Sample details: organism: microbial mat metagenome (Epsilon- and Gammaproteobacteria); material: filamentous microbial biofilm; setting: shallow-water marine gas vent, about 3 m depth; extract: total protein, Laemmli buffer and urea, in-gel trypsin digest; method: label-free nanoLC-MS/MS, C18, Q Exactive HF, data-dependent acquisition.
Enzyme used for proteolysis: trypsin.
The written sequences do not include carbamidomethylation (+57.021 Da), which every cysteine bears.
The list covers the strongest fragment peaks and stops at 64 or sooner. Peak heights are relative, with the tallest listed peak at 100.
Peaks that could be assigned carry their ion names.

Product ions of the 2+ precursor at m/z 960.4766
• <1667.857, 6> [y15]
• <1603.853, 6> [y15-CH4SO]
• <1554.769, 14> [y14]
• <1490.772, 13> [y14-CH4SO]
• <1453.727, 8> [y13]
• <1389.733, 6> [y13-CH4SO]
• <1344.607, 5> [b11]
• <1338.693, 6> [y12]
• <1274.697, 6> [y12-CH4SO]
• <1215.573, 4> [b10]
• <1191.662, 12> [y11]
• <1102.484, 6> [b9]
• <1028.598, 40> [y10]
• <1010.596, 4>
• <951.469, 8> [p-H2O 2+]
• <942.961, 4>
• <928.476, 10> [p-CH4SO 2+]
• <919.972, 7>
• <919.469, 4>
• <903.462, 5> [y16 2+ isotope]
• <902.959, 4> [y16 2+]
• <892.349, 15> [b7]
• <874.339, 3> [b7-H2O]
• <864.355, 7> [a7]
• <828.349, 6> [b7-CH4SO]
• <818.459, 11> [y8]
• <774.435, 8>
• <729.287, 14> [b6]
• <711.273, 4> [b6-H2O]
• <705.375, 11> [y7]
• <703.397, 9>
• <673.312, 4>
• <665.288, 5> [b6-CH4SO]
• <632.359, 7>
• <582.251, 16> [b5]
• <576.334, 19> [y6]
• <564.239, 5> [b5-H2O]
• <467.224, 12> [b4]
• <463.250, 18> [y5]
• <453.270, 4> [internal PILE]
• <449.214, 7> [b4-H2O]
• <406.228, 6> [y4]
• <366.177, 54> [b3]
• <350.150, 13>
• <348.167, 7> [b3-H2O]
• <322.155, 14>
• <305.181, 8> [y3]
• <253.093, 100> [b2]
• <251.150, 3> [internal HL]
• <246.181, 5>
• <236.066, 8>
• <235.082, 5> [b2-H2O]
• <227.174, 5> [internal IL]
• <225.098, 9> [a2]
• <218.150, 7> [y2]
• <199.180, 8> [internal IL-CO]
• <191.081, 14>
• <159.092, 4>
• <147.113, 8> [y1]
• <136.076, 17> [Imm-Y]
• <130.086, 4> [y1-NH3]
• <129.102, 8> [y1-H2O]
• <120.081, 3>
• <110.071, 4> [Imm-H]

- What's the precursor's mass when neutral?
  1918.939 Da, which is the difference m/z − 1.00728 multiplied by 2.

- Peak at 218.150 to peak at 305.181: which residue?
  The residue mass of serine (S) is 87.032, which matches the gap of 87.031.

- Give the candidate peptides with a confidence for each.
  DHLTDM[+15.9949]YPILELGTSAK
How sure: very strong

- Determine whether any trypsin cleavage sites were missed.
  Missed cleavages: none.

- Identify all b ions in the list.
  b2, b3, b4, b5, b6, b7, b9, b10 and b11.

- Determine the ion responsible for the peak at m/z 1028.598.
  What appears at m/z 1028.598 is y10, namely the last 10 residues (PILELGTSAK), charge 1+.

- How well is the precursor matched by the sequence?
  The error is +2.1 ppm, given a calculated m/z of 960.4746.